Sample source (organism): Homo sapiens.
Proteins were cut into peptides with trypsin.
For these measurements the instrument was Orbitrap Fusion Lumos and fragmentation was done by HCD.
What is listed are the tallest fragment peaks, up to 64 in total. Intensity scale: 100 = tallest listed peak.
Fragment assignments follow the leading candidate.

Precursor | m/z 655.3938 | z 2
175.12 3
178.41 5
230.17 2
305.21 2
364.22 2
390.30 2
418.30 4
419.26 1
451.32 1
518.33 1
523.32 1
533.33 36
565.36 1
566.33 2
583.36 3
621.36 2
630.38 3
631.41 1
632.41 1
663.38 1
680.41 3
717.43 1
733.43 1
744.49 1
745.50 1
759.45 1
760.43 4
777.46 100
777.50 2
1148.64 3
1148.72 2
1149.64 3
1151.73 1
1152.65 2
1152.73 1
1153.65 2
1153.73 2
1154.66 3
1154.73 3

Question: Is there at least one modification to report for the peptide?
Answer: Reportable modification: yes; a TMTpro tag on the N-terminus.

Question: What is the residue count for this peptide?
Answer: The peptide has 9 residues.

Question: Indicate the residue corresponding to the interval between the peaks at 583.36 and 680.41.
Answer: Delta = 97.05; match: proline (P) (residue mass 97.05).

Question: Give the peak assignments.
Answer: 777.46 -> y(7), 533.33 -> b(2), 418.30 -> b(1), 760.43 -> y(7)-NH3, 630.38 -> b(3), 175.12 -> y(1), 583.36 -> y(5), 680.41 -> y(6), 305.21 -> whole tag, 390.30 -> a(1), 566.33 -> y(5)-NH3, 759.45 -> y(7)-H2O, 663.38 -> y(6)-NH3

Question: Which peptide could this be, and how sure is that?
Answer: [TMTpro]-LDPPPPITR
P(correct): 99%

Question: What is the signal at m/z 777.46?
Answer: The peak at m/z 777.46 comes from y(7), that is, the last 7 residues (PPPPITR), charge 1+.

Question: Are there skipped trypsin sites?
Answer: No missed cleavages.